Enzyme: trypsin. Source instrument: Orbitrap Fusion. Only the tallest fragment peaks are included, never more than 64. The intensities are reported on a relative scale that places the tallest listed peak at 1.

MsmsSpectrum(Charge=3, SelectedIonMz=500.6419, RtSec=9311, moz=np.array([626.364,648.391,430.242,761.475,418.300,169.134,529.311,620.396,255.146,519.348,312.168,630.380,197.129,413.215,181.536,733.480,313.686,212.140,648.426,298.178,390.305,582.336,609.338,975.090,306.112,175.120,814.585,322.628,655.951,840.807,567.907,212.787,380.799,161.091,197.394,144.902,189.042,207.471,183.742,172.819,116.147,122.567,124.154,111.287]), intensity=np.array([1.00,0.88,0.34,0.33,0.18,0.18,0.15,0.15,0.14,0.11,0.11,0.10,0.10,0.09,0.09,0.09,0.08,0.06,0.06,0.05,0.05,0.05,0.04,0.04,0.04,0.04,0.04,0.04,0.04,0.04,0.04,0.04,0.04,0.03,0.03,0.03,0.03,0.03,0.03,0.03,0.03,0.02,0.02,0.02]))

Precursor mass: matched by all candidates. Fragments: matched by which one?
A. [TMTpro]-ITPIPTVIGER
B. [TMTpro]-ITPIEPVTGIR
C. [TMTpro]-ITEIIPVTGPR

Answer: C

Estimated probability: 0.99
Assignments:
y6	626.364
b3	648.391
y4	430.242
b4	761.475
b1	418.300
internal PV-CO	169.134
y5	529.311
a3	620.396
y2-NH3	255.146
b2	519.348
y3-NH3	312.168
b3-H2O	630.380
internal PV	197.129
y4-NH3	413.215
a4	733.480
y6^2	313.686
internal PVT	298.178
a1	390.305
y6-NH3	609.338
y1	175.120